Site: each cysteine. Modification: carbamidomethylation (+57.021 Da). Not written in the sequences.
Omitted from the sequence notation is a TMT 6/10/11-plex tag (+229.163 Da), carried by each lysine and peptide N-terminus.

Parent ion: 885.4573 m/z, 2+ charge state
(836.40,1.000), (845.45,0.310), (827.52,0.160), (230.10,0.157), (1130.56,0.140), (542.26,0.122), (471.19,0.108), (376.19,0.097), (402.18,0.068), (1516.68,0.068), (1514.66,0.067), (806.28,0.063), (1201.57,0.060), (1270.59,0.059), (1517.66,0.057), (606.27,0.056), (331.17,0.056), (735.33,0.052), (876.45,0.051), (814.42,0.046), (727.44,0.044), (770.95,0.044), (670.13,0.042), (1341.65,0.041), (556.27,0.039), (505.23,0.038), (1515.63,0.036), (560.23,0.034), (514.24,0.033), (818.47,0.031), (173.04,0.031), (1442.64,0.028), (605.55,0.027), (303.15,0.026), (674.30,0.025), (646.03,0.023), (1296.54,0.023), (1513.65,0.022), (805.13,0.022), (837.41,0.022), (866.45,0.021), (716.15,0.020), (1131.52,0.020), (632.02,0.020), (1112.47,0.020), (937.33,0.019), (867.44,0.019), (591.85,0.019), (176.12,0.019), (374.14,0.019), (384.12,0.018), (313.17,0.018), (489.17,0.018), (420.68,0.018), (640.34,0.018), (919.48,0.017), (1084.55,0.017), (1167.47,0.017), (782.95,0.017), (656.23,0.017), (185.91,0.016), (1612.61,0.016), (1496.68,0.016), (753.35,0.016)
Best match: TAS[Phospho]APNLAETEK (confidence 99%)
Modified residues: phosphorylation on S3
Calculated mass: 1768.9014 Da
Mass error: -0.8 ppm
Intensity explained: 56%
From protein: Liprin-beta-1 (PPFIBP1, Q86W92)
Residues: 538-549
Species: Homo sapiens
Precursor neutral mass: 1768.900 Da
Peak annotations:
- 303.15: a1
- 331.17: b1
- 374.14: a2
- 376.19: y1
- 402.18: b2
- 471.19: b3-98
- 505.23: y2
- 542.26: b4-98
- 606.27: y3
- 735.33: y4
- 753.35: b6-98
- 806.28: y5
- 836.40: p-98^2+
- 866.45: b7-98
- 876.45: p-18^2+
- 1130.56: y8
- 1131.52: y8 iso1
- 1167.47: b10-98
- 1201.57: y9
- 1270.59: y10-98
- 1296.54: b11-98
- 1341.65: y11-98

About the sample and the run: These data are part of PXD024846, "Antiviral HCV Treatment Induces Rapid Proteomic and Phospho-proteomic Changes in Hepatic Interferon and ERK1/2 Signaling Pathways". Organism: Homo sapiens. Sample details: material: liver biopsy; clinical group: chronic hepatitis C virus infection; treatment: before and after direct-acting antiviral therapy mixed in TMT plex. The instrument used was Orbitrap Fusion. Fragments were measured at unit resolution, so match them within 0.5 m/z.